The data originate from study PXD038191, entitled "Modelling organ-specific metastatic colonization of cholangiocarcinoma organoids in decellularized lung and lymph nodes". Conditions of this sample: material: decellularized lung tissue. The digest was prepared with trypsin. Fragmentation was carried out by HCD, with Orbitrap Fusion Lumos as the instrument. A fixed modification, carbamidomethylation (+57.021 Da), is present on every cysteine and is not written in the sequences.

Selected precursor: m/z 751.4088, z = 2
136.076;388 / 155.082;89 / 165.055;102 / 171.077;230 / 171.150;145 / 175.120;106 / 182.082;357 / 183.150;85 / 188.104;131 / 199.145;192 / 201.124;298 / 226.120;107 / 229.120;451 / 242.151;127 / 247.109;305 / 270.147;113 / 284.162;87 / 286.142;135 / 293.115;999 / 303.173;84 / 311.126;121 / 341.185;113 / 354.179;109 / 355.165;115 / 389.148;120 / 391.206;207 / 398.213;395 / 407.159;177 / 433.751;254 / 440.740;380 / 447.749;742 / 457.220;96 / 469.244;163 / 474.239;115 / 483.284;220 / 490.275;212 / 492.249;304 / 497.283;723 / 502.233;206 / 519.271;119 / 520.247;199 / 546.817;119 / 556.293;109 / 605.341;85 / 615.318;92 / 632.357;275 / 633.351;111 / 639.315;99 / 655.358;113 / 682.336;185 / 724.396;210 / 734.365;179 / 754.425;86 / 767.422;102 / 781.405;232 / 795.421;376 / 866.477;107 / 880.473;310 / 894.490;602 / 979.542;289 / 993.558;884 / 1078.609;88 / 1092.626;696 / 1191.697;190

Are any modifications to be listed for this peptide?
The answer is no.

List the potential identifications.
1. IPQVGHYVVVVEY: 0.95

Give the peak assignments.
136.076 Imm-Y; 171.150 int. VV-CO; 182.082 y1+; 183.150 a2+; 199.145 int. VV; 201.124 int. VE-CO; 226.120 int. PQ; 229.120 int. VE; 293.115 y2-H2O+; 311.126 y2+; 398.213 b7++; 447.749 b8++; 457.220 int. VGHY; 497.283 b9++; 519.271 int. PQVGH; 546.817 b10++; 632.357 b6+; 682.336 int. PQVGHY; 767.422 a7+; 795.421 b7+; 894.490 b8+; 993.558 b9+; 1092.626 b10+; 1191.697 b11+

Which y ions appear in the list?
y1 and y2.